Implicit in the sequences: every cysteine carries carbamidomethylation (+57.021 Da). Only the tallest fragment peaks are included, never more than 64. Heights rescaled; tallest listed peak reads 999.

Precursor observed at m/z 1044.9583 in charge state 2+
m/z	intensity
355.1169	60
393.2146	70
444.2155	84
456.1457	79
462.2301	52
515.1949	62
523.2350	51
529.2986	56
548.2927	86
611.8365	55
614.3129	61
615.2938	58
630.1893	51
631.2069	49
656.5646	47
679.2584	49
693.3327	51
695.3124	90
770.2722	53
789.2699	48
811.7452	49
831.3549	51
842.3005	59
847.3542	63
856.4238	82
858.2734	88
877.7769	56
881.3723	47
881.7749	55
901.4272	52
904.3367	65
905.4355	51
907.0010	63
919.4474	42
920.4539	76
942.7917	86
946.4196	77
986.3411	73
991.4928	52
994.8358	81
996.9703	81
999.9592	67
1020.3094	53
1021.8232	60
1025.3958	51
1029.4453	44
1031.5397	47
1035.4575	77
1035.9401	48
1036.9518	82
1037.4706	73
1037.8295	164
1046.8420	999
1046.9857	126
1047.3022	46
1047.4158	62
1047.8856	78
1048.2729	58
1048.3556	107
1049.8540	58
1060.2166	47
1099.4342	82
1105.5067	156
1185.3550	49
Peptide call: PCQEDTGPVDAGVASGQSWK
Conf.: moderate
Ions assigned: 515.1949 (b4), 548.2927 (y4), 770.2722 (b7-H2O), 919.4474 (y9), 1099.4342 (b10), 1105.5067 (y11)

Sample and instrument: Conditions of this sample: organism: Macaca fascicularis; material: sperm. Proteolysis was carried out with trypsin. Run on timsTOF Pro.